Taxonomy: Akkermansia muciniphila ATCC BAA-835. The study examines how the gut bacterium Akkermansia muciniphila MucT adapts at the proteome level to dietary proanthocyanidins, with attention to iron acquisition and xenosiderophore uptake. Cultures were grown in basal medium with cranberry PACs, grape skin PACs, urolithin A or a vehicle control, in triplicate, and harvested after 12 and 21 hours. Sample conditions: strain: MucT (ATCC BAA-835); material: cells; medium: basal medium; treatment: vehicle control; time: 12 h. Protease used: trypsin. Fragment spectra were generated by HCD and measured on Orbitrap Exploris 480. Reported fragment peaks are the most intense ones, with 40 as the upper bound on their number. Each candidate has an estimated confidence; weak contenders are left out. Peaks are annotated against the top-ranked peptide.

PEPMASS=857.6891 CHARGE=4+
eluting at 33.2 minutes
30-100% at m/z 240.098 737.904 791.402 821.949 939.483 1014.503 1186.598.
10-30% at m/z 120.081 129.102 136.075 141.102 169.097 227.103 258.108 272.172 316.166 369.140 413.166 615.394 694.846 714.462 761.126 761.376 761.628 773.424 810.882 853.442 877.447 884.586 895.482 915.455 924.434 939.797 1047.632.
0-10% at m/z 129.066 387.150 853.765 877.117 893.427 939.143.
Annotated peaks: {"615.394": "y5", "714.462": "y6", "1047.632": "y9", "737.904": "y13^2", "773.424": "y14^2", "821.949": "y15^2", "895.482": "y16^2", "169.097": "b2", "316.166": "b3", "694.846": "b12^2", "893.427": "b15^2", "129.102": "y1-H2O", "810.882": "b14-H2O^2", "141.102": "a2", "120.081": "imm(F)", "136.075": "imm(Y)"}
First choice: APFISHKDIESYYSFPAPDNTYGIVVNVRK
Match confidence: 0.90
Lower-ranked matches: none
Precursor mass error: +0.7 ppm; Intensity explained: 44%; Bonds covered: 10 of 29; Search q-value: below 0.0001; Source protein: Uncharacterized protein (Amuc_0464, B2UNJ0); Position in protein: 67-96; Organism: Akkermansia muciniphila; Measured neutral mass: 3426.727 Da; Order not fixed by the main ion series: A1-P2, I4-Y12, Y13-S14, P18-T21, Y22-I24, V26-K30